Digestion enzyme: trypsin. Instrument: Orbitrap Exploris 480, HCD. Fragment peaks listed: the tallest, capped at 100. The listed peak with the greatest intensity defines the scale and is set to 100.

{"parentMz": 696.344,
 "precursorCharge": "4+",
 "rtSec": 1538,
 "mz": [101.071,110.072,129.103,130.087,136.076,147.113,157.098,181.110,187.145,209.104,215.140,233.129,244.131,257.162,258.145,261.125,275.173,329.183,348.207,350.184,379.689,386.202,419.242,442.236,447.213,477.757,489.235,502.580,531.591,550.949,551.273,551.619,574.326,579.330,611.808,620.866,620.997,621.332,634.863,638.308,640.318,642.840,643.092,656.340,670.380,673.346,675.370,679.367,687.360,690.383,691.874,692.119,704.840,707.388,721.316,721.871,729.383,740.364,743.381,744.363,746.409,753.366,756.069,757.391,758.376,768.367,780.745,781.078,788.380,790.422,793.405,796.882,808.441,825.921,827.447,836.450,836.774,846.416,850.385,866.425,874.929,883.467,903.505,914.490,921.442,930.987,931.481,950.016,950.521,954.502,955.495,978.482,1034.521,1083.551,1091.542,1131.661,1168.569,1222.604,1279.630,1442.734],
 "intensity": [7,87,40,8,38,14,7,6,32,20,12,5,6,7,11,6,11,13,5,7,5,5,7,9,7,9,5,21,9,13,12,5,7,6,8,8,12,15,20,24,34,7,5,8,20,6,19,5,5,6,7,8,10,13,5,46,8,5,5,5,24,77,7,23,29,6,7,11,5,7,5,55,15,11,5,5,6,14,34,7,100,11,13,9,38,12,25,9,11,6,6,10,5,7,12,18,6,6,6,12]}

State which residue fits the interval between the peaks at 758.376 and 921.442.
The gap comes to 163.066. The residue that fits is tyrosine (Y), residue mass 163.063.

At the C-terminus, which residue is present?
Y, that is, tyrosine.

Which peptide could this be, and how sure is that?
LSKDQADYIGVSPEGPFKPDHYRY, 0.99

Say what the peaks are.
y_4: 638.308
y_6: 850.385
y_7: 978.482
y_9: 1222.604
y_9^2+: 611.808
y_10: 1279.630
y_10^2+: 640.318
y_11^2+: 704.840
y_12^2+: 753.366
y_12^3+: 502.580
y_13^2+: 796.882
y_13^3+: 531.591
y_14^2+: 846.416
y_15^2+: 874.929
b_7: 758.376
b_7^2+: 379.689
b_8: 921.442
b_9: 1034.521
b_10: 1091.542
y_12-H2O^2+: 744.363
b_7-H2O: 740.364
internal GV-CO: 129.103
internal GV: 157.098
internal KD: 244.131
internal PEGPFK: 656.340
imm Q: 101.071
imm H: 110.072
imm Y: 136.076
Further peaks fit a co-eluting peptide: TLNLHQTIPLHAPYVEAHATGIEQK [z=4] - y_1 147.113, b_2 215.140, y_2 275.173, b_3 329.183, y_5 574.326, b_5 579.330, y_6 675.370, b_6 707.388, y_7 746.409, b_7 808.441, y_8 883.467, y_9 954.502, y_10 1083.551, b_10 1131.661, y_13 1442.734